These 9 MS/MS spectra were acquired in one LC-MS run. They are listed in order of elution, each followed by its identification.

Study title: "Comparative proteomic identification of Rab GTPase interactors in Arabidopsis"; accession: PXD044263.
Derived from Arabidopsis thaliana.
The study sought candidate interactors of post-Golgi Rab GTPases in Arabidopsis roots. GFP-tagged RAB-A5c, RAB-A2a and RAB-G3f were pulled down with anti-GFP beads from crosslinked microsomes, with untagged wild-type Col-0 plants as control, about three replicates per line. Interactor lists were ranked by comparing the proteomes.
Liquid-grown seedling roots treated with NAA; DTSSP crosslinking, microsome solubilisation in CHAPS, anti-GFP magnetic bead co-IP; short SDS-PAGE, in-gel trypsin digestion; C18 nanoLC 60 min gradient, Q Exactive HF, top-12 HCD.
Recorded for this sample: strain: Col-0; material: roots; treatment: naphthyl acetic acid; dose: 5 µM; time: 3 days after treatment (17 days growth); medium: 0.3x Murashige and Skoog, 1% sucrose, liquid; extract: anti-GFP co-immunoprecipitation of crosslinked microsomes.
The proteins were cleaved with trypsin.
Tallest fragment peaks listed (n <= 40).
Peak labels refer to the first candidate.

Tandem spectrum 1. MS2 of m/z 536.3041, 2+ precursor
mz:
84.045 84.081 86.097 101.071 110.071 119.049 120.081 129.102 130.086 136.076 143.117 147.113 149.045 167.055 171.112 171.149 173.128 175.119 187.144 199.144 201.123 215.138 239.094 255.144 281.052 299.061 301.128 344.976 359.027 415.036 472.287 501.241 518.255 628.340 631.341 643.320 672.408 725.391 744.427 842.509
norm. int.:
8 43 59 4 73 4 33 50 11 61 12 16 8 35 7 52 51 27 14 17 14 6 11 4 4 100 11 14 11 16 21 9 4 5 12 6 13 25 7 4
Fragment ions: 84.045 = E-H2O immonium; 84.081 = K-NH3 immonium; 86.097 = L/I immonium; 101.071 = Q immonium; 129.102 = y1-H2O; 130.086 = y1-NH3; 147.113 = y1; 171.149 = a2; 199.144 = b2; 518.255 = y4; 631.341 = y5; 744.427 = y6
Potential peptides:
* VVEILNQEK (0.99)
PTMs: none
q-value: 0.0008

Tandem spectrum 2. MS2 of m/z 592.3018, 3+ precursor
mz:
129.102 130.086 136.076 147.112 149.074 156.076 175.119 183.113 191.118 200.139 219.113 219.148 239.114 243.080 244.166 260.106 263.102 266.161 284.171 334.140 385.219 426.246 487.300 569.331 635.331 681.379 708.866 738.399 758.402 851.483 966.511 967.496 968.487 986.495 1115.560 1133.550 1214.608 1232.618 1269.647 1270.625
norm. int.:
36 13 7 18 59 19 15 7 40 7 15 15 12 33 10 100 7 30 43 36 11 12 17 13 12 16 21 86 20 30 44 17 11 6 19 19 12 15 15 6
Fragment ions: 129.102 = y1-H2O; 130.086 = y1-NH3; 147.112 = y1; 243.080 = b2-NH3; 260.106 = b2; 266.161 = y2-H2O; 284.171 = y2; 385.219 = y3; 635.331 = y11 2+; 708.866 = y12 2+; 758.402 = y13 2+; 966.511 = y8-H2O; 967.496 = y8-NH3; 1269.647 = y11
Potential peptides:
* MQVFGVENRDTLTHK (0.90)
PTMs: none
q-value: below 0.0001

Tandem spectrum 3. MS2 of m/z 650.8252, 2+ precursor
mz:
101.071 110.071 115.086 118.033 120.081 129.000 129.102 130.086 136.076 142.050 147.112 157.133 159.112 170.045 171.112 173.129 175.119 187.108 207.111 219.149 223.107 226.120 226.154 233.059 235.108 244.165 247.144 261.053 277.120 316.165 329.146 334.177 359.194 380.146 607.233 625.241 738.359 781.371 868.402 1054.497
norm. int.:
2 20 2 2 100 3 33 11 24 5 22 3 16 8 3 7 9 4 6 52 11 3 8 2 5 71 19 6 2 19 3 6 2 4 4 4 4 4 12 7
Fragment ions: 120.081 = F immonium; 129.102 = y1-H2O; 130.086 = y1-NH3; 136.076 = Y immonium; 147.112 = y1; 159.112 = SV-CO internal; 187.108 = SV internal; 207.111 = FS-CO internal; 219.149 = a2; 226.154 = y2-H2O; 235.108 = FS internal; 244.165 = y2; 247.144 = b2; 316.165 = b3-H2O; 334.177 = b3; 359.194 = y3; 380.146 = TYD internal; 781.371 = y7; 868.402 = y8; 1054.497 = y10
Potential peptides:
* VFSVSGTTYDPK (0.99)
PTMs: none
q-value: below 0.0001

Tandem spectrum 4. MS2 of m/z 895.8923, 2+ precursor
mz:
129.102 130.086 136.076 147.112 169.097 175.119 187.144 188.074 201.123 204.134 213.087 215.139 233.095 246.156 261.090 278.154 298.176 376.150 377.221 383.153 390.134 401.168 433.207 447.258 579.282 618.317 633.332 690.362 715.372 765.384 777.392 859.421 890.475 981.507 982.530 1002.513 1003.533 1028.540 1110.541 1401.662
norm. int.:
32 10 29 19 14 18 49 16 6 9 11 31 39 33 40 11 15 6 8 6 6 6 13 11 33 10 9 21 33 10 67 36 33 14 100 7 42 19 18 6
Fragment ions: 129.102 = y1-H2O; 130.086 = y1-NH3; 147.112 = y1; 233.095 = a2; 261.090 = b2; 278.154 = y2; 377.221 = y3; 390.134 = b3; 579.282 = y5; 981.507 = y9; 1110.541 = y10; 1401.662 = y13
Potential peptides:
* MEESGFESTTISDVMK (0.99)
PTMs: none
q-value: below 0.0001

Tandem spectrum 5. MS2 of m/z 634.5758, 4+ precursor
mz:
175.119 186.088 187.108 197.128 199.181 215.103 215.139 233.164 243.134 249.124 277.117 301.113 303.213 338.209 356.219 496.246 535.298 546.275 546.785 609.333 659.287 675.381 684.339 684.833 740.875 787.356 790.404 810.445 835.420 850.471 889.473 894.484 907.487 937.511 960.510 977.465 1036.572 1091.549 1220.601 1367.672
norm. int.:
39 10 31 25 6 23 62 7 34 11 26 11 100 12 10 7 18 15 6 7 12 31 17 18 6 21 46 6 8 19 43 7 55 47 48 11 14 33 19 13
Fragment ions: 175.119 = y1; 186.088 = GQ internal; 187.108 = VD-CO internal; 215.103 = VD internal; 215.139 = a2; 243.134 = b2; 249.124 = FE-CO internal; 277.117 = FE internal; 301.113 = QDG internal; 303.213 = y2; 338.209 = b3-H2O; 356.219 = b3; 546.275 = y9 2+; 675.381 = y5; 684.339 = y11 2+; 740.875 = y12 2+; 790.404 = y6; 889.473 = y7; 960.510 = y8; 1091.549 = y9; 1220.601 = y10; 1367.672 = y11
Potential peptides:
* EIILGTQDGQLFEMAVDEKDKR (0.99)
PTMs: none
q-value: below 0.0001

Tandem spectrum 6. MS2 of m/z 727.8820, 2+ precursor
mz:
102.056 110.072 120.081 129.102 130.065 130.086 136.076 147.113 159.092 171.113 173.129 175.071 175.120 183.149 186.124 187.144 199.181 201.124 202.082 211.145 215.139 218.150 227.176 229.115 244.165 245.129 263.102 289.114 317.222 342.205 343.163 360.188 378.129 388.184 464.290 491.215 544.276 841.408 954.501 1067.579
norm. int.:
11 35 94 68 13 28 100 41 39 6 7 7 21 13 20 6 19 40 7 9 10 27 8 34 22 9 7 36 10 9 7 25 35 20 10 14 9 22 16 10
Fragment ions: 120.081 = F immonium; 129.102 = y1-H2O; 130.086 = y1-NH3; 147.113 = y1; 175.071 = b2; 201.124 = y2-NH3; 218.150 = y2; 289.114 = b3; 317.222 = y3; 360.188 = a4; 378.129 = FDD internal; 388.184 = b4; 464.290 = y4; 491.215 = LFDD internal; 841.408 = y7; 954.501 = y8; 1067.579 = y9
Potential peptides:
* SSNVLLFDDFVAK (0.99)
PTMs: none
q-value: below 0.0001

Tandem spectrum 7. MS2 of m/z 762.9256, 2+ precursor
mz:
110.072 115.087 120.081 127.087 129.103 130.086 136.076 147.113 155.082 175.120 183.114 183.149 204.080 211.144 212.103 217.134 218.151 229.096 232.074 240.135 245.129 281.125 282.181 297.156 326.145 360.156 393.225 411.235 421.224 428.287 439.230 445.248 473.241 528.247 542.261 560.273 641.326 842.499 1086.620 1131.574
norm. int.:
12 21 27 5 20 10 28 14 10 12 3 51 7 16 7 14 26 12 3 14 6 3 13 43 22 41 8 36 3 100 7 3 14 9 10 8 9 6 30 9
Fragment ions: 120.081 = F immonium; 129.103 = y1-H2O; 130.086 = y1-NH3; 147.113 = y1; 212.103 = GGP internal; 218.151 = y2; 229.096 = b4; 282.181 = PIA internal; 326.145 = b5; 360.156 = PFD internal; 411.235 = a6; 421.224 = b6-H2O; 428.287 = y4; 439.230 = b6; 473.241 = IPFD internal; 560.273 = PFDLS internal; 842.499 = y8; 1086.620 = y10
Potential peptides:
* GGGGPIPFDLSVPIAK (0.90)
PTMs: none
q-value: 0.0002

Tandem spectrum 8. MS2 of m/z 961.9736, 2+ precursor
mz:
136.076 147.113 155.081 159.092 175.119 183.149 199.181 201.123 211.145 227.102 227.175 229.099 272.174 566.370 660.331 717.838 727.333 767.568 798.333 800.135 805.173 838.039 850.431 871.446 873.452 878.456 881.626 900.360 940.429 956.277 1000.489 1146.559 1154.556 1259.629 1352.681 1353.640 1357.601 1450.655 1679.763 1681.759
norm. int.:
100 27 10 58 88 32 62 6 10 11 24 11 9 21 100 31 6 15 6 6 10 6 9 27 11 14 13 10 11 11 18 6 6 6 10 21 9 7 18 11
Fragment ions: 136.076 = Y immonium; 159.092 = W immonium; 175.119 = y1; 199.181 = a2; 227.175 = b2; 660.331 = y9 2+; 717.838 = y10 2+; 871.446 = y6; 1000.489 = y7; 1679.763 = y12-NH3
Potential peptides:
* IIFDDYREAYYWLR (0.90)
PTMs: none
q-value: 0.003

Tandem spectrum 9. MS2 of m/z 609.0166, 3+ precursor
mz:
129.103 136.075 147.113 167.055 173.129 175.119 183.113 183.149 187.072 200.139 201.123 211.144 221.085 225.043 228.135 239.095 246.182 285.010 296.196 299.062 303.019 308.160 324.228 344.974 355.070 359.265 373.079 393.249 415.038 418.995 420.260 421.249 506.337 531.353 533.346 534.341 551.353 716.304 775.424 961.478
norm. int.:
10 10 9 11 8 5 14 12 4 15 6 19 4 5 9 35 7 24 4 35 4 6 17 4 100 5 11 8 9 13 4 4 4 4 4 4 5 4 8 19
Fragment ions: 129.103 = y1-H2O; 147.113 = y1; 200.139 = a2; 228.135 = b2; 246.182 = y2; 308.160 = b3-NH3; 324.228 = PLL internal; 359.265 = y3; 420.260 = b4-H2O; 421.249 = b4-NH3; 531.353 = y5; 533.346 = b5-H2O; 551.353 = b5; 775.424 = y7; 961.478 = y9
Potential peptides:
* QVPLLLSIGEEDTALVK (0.99)
PTMs: none
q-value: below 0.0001